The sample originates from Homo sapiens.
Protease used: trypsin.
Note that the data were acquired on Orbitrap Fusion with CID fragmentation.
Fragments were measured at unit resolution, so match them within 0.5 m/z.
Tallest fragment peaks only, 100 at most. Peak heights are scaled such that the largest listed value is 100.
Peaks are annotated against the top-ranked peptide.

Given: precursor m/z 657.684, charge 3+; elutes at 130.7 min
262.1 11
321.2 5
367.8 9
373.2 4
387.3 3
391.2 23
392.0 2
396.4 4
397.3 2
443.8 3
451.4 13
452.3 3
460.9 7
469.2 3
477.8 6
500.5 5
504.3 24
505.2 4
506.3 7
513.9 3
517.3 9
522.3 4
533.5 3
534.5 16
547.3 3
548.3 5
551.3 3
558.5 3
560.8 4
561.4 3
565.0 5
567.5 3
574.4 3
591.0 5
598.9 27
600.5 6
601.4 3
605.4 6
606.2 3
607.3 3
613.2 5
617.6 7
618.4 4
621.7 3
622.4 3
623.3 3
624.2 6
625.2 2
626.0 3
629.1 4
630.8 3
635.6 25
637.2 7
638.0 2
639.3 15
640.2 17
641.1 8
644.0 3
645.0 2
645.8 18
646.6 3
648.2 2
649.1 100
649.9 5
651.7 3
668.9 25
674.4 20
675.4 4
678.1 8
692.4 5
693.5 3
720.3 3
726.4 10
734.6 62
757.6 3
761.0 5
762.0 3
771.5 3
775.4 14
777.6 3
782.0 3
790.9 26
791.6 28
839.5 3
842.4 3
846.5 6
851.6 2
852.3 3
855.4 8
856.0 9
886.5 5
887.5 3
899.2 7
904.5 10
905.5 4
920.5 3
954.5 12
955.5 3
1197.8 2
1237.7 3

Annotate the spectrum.
y2 262.1
y3 391.2
y4 504.3
y6 674.4
y7 775.4
y8 904.5
b3 726.4
b4 839.5
b5 954.5
b6^2+ 534.5
b7^2+ 598.9
b8^2+ 649.1
b10^2+ 734.6
b11^2+ 790.9
y3-H2O 373.2
b9-H2O^2+ 668.9
y3 isotope 392.0
y4 isotope 505.2
y6 isotope 675.4
y8 isotope 905.5
b5 isotope 955.5

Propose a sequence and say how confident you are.
(tmtpro)-YEEIDLETGILESR
Assignment confidence: very high

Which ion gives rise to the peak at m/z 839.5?
The peak at m/z 839.5 is assigned to b4, which represents the first 4 residues (YEEI), charge 1+.

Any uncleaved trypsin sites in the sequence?
Zero missed sites.

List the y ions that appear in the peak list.
y2, y3, y4, y6, y7 and y8.